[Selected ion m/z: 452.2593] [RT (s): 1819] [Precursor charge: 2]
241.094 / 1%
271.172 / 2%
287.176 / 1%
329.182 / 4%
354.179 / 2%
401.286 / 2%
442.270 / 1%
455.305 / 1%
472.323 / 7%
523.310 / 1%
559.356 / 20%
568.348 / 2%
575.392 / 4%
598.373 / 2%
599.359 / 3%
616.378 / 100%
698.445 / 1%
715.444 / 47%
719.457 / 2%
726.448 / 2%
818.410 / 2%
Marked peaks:
401.286: y(3) +ILR
472.323: y(4) +A
559.356: y(5) +S
616.378: y(6) +G
715.444: y(7) +V
329.182: internal-GSAI
Plausible peptides:
- GMVGSAILR (99%)
Mass error: +3.6 ppm
Share of listed intensity explained: 86%
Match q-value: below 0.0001
Source protein: GDP-L-fucose synthase (fcl, A0A1M5L2V3)
Position in protein: 14-22
Protein's organism: Flavobacterium johnsoniae
Observed mass: 902.504 Da

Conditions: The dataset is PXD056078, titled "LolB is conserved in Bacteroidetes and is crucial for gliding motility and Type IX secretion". The sample was taken from Flavobacterium johnsoniae. The digest was prepared with trypsin. The instrument in this experiment was timsTOF Pro.